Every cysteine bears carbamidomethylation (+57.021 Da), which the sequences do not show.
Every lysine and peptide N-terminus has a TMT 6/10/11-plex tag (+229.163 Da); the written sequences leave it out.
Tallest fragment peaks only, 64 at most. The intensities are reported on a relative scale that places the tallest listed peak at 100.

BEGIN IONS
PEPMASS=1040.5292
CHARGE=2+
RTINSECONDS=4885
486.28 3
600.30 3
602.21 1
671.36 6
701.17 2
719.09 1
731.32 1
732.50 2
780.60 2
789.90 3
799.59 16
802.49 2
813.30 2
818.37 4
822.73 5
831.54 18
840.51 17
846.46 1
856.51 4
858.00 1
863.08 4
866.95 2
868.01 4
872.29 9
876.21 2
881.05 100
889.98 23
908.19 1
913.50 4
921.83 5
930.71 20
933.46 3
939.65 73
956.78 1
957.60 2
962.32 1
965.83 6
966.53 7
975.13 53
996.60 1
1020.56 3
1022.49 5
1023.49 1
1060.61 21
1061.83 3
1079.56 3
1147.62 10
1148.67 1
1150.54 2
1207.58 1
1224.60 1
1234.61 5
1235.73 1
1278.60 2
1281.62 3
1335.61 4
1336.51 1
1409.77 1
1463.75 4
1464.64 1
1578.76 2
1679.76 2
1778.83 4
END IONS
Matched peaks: {"y8": 846.46, "y9 +S": 933.46, "y10 +S": 1020.56, "y13 +GGF": 1281.62, "b2 +QQ": 486.28, "b3 +N": 600.30, "b4 +A": 671.36, "b5 +Q": 799.59, "b6 +G": 856.51, "b7 +G": 913.50, "b8 +F": 1060.61, "b9 +S": 1147.62, "b10 +S": 1234.61, "b11 +T": 1335.61, "b13 +QD": 1578.76, "b15 +TV": 1778.83, "y11-17": 1150.54, "b9 isotope": 1148.67, "b10 isotope": 1235.73, "b11 isotope": 1336.51}
Likeliest peptide: QQNAQGGFSSTQDTVVAL
Est. probability: 99%
Modified residues: only the fixed ones | Molecular formula: C85[13C]4H143N24[15N]O32 | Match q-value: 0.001 | Residues whose order the peaks leave open: Q1-Q2, Q12-D13, T14-V15, V16-L18

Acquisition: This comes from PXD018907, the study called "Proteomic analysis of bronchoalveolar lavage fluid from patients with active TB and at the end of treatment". The sample derives from Homo sapiens. Proteolysis: trypsin. Fragmentation: CID; instrument: Orbitrap Fusion Lumos. The fragment scans are low resolution (about ±0.5 m/z).